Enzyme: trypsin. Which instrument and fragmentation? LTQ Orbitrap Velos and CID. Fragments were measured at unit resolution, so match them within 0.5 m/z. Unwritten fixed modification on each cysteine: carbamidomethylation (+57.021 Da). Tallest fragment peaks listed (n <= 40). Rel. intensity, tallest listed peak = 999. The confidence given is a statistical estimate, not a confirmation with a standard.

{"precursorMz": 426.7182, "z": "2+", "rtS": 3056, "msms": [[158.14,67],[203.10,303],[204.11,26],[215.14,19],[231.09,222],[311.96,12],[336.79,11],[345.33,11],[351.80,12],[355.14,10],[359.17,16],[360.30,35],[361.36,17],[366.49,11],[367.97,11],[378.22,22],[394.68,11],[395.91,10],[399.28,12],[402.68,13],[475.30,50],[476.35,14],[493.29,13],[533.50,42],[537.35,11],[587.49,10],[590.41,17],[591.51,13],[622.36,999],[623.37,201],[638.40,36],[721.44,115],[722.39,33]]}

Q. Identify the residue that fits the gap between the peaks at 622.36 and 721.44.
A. The distance between the peaks is 99.08, which fits the residue mass of valine (V), 99.07.

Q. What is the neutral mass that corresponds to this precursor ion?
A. 851.422 Da [(m/z − 1.00728) × 2].

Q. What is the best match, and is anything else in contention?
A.
1. MVFDVNK (confident)

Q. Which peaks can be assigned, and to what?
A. 622.36 = y5; 721.44 = y6; 231.09 = b2; 378.22 = b3; 203.10 = a2; 623.37 = y5+i; 722.39 = y6+i